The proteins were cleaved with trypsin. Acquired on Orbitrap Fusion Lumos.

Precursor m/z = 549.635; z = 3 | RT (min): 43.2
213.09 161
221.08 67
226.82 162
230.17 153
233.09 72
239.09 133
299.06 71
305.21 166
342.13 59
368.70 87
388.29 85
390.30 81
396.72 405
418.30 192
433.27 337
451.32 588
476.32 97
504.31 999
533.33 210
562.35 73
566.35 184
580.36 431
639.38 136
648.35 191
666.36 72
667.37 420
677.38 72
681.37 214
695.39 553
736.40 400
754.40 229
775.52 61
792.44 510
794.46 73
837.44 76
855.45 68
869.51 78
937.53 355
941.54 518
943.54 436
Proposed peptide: (+304.21)-GAAYSTPDEK(+304.21), probability 99%
Chemical formula: C60[13C]14H117N13[15N]4O24 | Calculated monoisotopic mass: 1645.8808 Da | Cleavages seen: 8 of 9 | Observed mass: 1645.883 Da | Order not fixed by the main ion series: G1-A2
Fragment ions: int(PD) (213.09) | intact tag (305.21) | int(PDE) (342.13) | y4++ (396.72) | b2 (433.27) | y1 (451.32) | a3 (476.32) | b3 (504.31) | y2-H2O (562.35) | y2 (580.36) | a4 (639.38) | b4 (667.37) | y3-H2O (677.38) | y3 (695.39) | b5-H2O (736.40) | b5 (754.40) | y4 (792.44) | b6-H2O (837.44) | b6 (855.45)